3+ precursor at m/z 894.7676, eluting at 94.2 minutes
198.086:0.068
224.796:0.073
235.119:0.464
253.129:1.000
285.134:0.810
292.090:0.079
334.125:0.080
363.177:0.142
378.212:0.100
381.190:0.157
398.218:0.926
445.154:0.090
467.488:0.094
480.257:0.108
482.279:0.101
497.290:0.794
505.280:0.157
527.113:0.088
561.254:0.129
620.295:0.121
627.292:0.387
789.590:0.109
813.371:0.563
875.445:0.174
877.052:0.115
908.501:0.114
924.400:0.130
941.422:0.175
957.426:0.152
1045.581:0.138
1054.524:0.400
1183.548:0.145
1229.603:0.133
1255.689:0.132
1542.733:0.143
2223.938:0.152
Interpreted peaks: 253.129: y2 +PH, 381.190: y3 +Q, 480.257: y4 +V, 627.292: y5 +M[Oxidation], 813.371: y6 +W, 941.422: y7 +Q, 1054.524: y8 +L, 1183.548: y9 +E, 285.134: b2 +FH, 398.218: b3 +L, 497.290: b4 +V, 908.501: b8, 505.280: b9^2 +T, 235.119: y2-H2O, 363.177: y3-H2O, 924.400: y7-NH3, 334.125: WM[Oxidation] internal
Candidate peptides:
1. FHLVPSINTMSGSQELQWM[Oxidation]VQPH	firm, 99%
Molecular formula: C119H180N32O35S2 | Calculated monoisotopic mass: 2681.2730 Da | Precursor error: +3.0 ppm | Share of listed intensity explained: 75% | Backbone bonds with an ion: 13 of 22 | Measured neutral mass: 2681.281 Da | Residues whose order the peaks leave open: F1-H2, P5-N8, M10-Q14, P22-H23

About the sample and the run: Organism(s): Homo sapiens. Fragmentation type: HCD.